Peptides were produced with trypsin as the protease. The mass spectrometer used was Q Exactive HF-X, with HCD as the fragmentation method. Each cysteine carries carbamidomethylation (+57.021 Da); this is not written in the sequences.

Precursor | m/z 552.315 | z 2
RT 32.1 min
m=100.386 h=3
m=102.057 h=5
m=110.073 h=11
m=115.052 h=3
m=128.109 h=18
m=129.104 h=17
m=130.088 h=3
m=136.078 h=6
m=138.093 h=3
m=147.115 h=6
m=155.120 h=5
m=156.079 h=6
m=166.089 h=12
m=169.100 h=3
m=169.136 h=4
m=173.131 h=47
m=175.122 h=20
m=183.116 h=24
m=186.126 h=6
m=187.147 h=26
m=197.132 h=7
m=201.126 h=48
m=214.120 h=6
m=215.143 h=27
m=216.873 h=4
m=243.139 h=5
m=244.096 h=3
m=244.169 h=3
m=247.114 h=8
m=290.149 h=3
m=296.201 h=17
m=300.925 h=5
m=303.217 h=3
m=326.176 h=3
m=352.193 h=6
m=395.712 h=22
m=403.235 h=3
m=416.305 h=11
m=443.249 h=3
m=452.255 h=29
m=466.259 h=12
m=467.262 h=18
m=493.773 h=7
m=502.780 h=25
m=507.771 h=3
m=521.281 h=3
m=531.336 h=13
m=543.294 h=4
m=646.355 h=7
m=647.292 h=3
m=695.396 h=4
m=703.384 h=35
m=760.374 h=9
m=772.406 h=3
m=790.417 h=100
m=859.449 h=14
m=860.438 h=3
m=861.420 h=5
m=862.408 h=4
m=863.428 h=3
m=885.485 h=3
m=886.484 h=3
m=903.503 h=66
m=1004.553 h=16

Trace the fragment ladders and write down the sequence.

In neutral form, the 2+ precursor at m/z 552.315 has a mass of 1102.615 Da.

y-ion series, C-terminus onward, starting at 19.018 (water plus a proton):
y1 175.122: +156.104 = R
y2 303.217: +128.095 = K
y3 416.305: +113.088 = L/I
y4 531.336: +115.031 = D
y5 646.355: +115.019 = D
y6 703.384: +57.029 = G
y7 790.417: +87.033 = S
y8 903.503: +113.086 = L/I
y9 1004.553: +101.050 = T
Intact peptide (MH+) less the final y ion: 99.07 = V

The matched peptide reads VTLSGDDLKR and has a calculated mass of 1102.598 Da. The ladders do not distinguish L from I.

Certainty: high
Annotation:
mz,ion
173.131,a2+
175.122,y1+
183.116,b2-H2O+
187.147,internal TL-CO
197.132,internal TL-H2O
201.126,b2+
215.143,internal TL
296.201,b3-H2O+
303.217,y2+
352.193,y6++
395.712,y7++
416.305,y3+
443.249,y8-H2O++
452.255,y8++
493.773,y9-H2O++
502.780,y9++
531.336,y4+
646.355,y5+
703.384,y6+
772.406,y7-H2O+
790.417,y7+
885.485,y8-H2O+
886.484,y8-NH3+
903.503,y8+
1004.553,y9+